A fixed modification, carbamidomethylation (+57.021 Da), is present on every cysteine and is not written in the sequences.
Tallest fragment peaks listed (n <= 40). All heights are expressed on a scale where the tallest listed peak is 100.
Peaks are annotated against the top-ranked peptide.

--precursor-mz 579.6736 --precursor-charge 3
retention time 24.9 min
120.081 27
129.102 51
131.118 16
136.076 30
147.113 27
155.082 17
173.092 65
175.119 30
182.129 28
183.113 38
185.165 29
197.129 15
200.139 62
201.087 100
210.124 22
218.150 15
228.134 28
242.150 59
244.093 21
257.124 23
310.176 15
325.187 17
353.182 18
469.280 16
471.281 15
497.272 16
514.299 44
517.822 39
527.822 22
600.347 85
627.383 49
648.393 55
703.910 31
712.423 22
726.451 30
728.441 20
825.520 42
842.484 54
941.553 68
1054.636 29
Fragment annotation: 175.119 = y1 +R, 600.347 = y5, 728.441 = y6 +K, 842.484 = y7 +N, 941.553 = y8 +V, 471.281 = y8++, 1054.636 = y9 +I, 527.822 = y9++, 648.393 = y12++ +GAL, 712.423 = y13++ +Q, 201.087 = b2 +AE, 703.910 = y13-NH3++, 173.092 = a2, 242.150 = IQ internal, 257.124 = QGA internal
Assignment: AEIQGALIVNKPQSLR, very strong, 99%
Molecular formula: C76H133N23O23; Theoretical neutral mass: 1735.9945 Da; Mass error: +2.6 ppm; Matched intensity: 49%; Bonds covered: 9 of 15; Protein match: Glutathione synthetase (gshB, B6EMV4); Location: 115-130; Order not fixed by the main ion series: A1-E2, G5-L7, P12-L15

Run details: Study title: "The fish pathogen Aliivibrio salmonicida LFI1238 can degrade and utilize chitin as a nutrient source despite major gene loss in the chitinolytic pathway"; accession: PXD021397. The sample was prepared from Aliivibrio salmonicida LFI1238. Experimental condition: strain: LFI1238; medium: minimal medium with 1% beta-chitin as sole carbon source; time: mid-exponential phase. Enzyme: trypsin. Precursors were fragmented using HCD; instrument: Q Exactive.